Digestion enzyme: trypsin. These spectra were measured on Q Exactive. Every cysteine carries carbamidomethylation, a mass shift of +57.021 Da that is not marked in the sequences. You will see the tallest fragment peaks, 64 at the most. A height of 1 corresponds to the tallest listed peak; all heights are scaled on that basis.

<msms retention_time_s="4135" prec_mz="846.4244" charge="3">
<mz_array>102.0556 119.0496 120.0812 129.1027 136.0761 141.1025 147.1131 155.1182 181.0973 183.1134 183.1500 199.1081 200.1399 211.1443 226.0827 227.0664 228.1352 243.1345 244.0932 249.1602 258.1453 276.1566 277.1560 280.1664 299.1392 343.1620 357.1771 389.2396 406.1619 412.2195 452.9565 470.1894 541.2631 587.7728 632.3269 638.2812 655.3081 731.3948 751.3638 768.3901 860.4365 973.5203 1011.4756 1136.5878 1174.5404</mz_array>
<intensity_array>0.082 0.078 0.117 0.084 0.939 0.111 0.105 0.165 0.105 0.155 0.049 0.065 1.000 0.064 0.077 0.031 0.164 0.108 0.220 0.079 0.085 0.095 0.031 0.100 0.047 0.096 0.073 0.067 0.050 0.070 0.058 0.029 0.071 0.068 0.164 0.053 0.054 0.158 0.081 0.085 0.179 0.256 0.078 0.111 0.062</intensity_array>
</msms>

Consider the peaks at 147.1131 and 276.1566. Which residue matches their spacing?
Measured gap 129.0435 versus residue mass 129.0426: a match to glutamate (E).

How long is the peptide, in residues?
21 residues in total.

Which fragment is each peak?
147.11 y1 +K, 276.16 y2 +E, 389.24 y3 +L, 632.33 y5 +NE, 731.39 y6 +V, 860.44 y7 +E, 973.52 y8 +L, 1136.59 y9 +Y, 228.14 b2 +NI, 768.39 b7, 129.10 y1-H2O, 258.15 y2-H2O, 751.36 b7-NH3, 200.14 a2, 181.10 internal PT-H2O, 183.15 internal IP-CO, 199.11 internal PT, 211.14 internal IP, 226.08 internal NE-H2O, 243.13 internal LE, 244.09 internal NE, 249.16 internal YL-CO, 277.16 internal YL, 343.16 internal VNE, 357.18 internal ENL, 412.22 internal PTVN, 541.26 internal PTVNE, 655.31 internal PTVNEN, 102.06 immonium E, 136.08 immonium Y

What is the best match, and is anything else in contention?
NIPTVNENLENYYLEVNELEK
Est. probability: 99%